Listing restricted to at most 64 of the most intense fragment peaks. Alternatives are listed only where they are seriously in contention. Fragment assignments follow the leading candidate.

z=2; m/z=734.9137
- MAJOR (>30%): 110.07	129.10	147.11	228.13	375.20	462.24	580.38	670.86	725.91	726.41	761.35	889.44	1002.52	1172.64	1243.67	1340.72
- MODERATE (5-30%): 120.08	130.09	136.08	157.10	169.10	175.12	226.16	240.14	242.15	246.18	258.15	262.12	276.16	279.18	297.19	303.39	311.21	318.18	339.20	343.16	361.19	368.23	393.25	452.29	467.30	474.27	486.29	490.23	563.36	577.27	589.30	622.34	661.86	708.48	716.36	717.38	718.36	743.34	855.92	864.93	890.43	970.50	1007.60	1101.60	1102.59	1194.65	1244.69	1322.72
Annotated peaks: {"129.10": "y1-18", "761.35": "y6", "670.86": "y12^2", "726.41": "p-17^2", "1002.52": "y8", "725.91": "p-18^2", "462.24": "y3", "889.44": "y7", "1340.72": "y12", "1172.64": "y10", "580.38": "b6", "147.11": "y1", "1243.67": "y11", "1101.60": "y9", "467.30": "b5", "240.14": "internal PAA", "339.20": "internal PAAV", "563.36": "b6-17", "708.48": "b7", "661.86": "b12^2", "279.18": "b3-18", "226.16": "b2", "1007.60": "b10", "368.23": "b4", "452.29": "internal PAAVL", "130.09": "y1-17", "1322.72": "b12", "743.34": "y6-18", "276.16": "y2", "169.10": "internal PA", "258.15": "y2-18", "622.34": "y11^2", "577.27": "y4", "297.19": "b3", "242.15": "internal AAV"}
Call: KPAAVLKPSDWEK (prob. 99%)
Modified residues: none | Molecular formula: C68H109N17O19 | Calculated monoisotopic mass: 1467.8086 Da | Matched intensity: 67% | Cleavages seen: 11 of 12 | From protein: 5'-3' exoribonuclease 2 (XRN2, Q9H0D6) | Residues the ladder does not order: P8-S9

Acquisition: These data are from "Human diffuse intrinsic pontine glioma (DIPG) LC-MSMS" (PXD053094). In terms of species, the sample is from Homo sapiens. The study examines how H3.3K27M oncohistones drive CREB5/ID1 expression to sustain stem-like states in diffuse intrinsic pontine glioma cells, and how CREB5 cooperates with BRG1. Flag-tag immunoprecipitation coupled with mass spectrometry was used to identify interaction partners of a Flag-tagged bait, compared with an empty-vector control. The peptides result from digestion with trypsin. Fragmentation: HCD; instrument: Q Exactive HF.